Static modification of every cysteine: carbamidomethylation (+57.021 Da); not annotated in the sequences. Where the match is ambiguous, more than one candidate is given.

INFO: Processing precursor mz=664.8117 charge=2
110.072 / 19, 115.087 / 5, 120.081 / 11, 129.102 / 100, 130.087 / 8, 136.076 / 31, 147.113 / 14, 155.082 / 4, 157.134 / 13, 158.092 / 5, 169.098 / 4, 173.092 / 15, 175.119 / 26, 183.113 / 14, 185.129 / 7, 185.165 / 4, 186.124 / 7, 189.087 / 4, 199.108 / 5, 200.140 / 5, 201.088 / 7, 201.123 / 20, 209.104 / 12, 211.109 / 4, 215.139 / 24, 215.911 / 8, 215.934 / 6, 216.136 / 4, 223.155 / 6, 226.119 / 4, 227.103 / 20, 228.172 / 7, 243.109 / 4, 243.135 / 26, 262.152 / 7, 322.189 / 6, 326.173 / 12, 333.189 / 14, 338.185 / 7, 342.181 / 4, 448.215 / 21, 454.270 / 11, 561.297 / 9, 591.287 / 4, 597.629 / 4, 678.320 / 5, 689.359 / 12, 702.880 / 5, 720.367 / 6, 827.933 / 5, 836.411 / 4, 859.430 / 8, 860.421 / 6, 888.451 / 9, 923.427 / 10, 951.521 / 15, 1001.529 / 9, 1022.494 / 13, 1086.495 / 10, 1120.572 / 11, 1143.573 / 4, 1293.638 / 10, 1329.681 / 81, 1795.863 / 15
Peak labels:
y(1)	175.119
y(2)	262.152
y(3)	333.189
y(4)	448.215
y(5)	561.297
y(6)	689.359
y(8)	923.427
y(9)	1086.495
b(2)	243.135
y(1)-NH3	158.092
y(8)-CH4SO	859.430
y(9)-CH4SO	1022.494
a(2)	215.139
imm Y	136.076
Interpretation: IEYSM(+15.99)QLN(+0.98)ASR (confident, 99%)
Modified residues: oxidation on M5 and deamidation on N8 | Calculated mass: 1327.6078 Da | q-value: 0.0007 | Order not shown by the fragments: I1-E2, S4-M5

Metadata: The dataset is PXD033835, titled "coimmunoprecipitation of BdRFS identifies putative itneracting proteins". Taxon: Brachypodium distachyon. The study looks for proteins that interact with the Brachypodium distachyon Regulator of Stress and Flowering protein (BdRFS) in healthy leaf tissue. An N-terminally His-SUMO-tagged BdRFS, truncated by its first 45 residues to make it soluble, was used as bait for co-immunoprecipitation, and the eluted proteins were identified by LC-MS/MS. The sample: material: leaf; health: healthy; extract: co-immunoprecipitation eluate, in-gel trypsin digest. Enzymatic digestion was performed using trypsin. The data come from Q Exactive HF. Fragment peaks have been charge-reduced to 1+ wherever their charge could be determined.